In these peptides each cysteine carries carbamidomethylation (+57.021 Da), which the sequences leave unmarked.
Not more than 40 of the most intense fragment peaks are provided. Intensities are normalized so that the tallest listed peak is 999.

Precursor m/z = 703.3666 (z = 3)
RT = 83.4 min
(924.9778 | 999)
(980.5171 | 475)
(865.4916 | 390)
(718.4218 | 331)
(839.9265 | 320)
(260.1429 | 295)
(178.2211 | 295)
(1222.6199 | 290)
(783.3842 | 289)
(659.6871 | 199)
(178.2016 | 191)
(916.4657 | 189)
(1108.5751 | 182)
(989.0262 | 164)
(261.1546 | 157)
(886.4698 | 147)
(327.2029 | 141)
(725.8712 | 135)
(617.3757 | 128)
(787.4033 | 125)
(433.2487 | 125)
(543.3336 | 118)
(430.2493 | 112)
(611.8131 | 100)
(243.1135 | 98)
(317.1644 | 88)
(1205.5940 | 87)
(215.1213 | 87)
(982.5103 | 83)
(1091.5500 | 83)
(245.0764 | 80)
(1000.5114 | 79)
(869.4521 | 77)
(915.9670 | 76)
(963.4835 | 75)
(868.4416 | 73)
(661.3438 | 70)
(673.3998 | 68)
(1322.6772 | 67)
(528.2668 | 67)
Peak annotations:
243.1135	b2-17
245.0764	int(DE)
260.1429	b2
261.1546	y2
317.1644	b3
430.2493	b4
433.2487	y7^2+
543.3336	b5
611.8131	y10^2+
617.3757	y5
659.6871	y17^3+
661.3438	y11^2+
718.4218	y6
725.8712	y12^2+
783.3842	y13^2+
787.4033	b7
839.9265	y14^2+
865.4916	y7
869.4521	b8-17
886.4698	b8
916.4657	y16-17^2+
924.9778	y16^2+
963.4835	y8-17
980.5171	y8
982.5103	b9-18
989.0262	y17^2+
1000.5114	b9
1091.5500	y9-17
1108.5751	y9
1205.5940	y10-17
1222.6199	y10
First choice: MKGLIDEVNQDFTSRINK
Est. probability: 99%
Other contenders: none
Molecular formula: C90H150N26O30S | Calculated monoisotopic mass: 2107.0732 Da | Explained intensity: 85% | Bond coverage: 14 of 17 | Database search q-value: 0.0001

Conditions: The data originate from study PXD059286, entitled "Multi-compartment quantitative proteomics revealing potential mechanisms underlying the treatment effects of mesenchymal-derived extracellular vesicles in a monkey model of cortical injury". Sample source (organism): Macaca mulatta. Aged female rhesus monkeys received a cortical injury to the hand area of primary motor cortex and were given intravenous vehicle (PBS) or mesenchymal stromal cell-derived extracellular vesicles; brain tissue, CSF and plasma proteomes were profiled over time. These runs are depleted plasma collected 14 days after injury, before the second infusion, from six monkeys. Sample conditions: material: depleted plasma; health: cortical injury of primary motor cortex; time: 14 days after injury (before second infusion). The peptides result from digestion with trypsin. Mass spectrometer: Orbitrap Fusion Lumos. Fragmentation method: HCD.